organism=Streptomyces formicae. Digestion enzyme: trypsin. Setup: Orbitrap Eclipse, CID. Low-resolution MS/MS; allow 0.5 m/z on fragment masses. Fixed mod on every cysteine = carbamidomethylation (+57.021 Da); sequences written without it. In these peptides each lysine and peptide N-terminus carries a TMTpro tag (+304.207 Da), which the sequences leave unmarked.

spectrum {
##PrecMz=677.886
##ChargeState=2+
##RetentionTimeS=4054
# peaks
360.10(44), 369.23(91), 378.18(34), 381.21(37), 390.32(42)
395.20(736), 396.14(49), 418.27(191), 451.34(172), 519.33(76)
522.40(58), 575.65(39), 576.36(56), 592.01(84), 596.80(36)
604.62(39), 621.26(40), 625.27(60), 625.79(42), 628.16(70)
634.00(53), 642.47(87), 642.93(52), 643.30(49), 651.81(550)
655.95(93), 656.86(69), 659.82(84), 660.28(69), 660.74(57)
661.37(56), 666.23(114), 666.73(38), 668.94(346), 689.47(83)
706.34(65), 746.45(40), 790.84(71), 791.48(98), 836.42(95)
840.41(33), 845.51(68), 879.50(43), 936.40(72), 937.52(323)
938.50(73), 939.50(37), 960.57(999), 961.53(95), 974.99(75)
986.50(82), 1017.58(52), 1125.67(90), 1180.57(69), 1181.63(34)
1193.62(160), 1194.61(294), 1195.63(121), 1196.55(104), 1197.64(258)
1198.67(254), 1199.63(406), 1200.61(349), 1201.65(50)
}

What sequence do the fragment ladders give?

From precursor m/z 677.886 and charge 2+, the neutral mass comes to 1353.757 Da.

Here is the y series, read from the C-terminus and starting from water plus a proton (19.018):
y(n) 395.20: +376.18 = a gap (residues unknown)
y(n) 666.23: +271.03 = a gap, perhaps D + R
y(n) 836.42: +170.19 = a gap, perhaps A + V, or G + L/I
y(n) 937.52: +101.10 = T
From the last y ion to the whole peptide (MH+): 417.24 = L/I with the terminal +304.21

b ladder from the N-terminus, baseline proton = 1.007:
b1 418.27: +417.26 = L/I with the terminal +304.21
b2 519.33: +101.06 = T
b3 576.36: +57.03 = G
b4 689.47: +113.11 = L/I
b5 746.45: +56.98 = G
b6 845.51: +99.06 = V
b7 960.57: +115.06 = D
b8 1017.58: +57.01 = G
b9 1180.57: +162.99 = Y
Last b -> MH+ - H2O (whole peptide): 156.18 = R

The spectrum is assigned to LTGIGVDGYR, calculated mass 1353.758 Da. Caveat: nothing in these steps tells L from I.

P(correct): 99%
Peak annotations: 960.57 is b7; 395.20 is y3; 668.94 is parent-H2O++; 937.52 is y9; 418.27 is b1; 666.23 is y6; 961.53 is b7 13C; 836.42 is y8; 689.47 is b4; 519.33 is b2; 938.50 is y9 13C; 1180.57 is b9; 845.51 is b6; 576.36 is b3; 1017.58 is b8; 396.14 is y3 13C; 746.45 is b5; 1181.63 is b9 13C; 378.18 is y3-NH3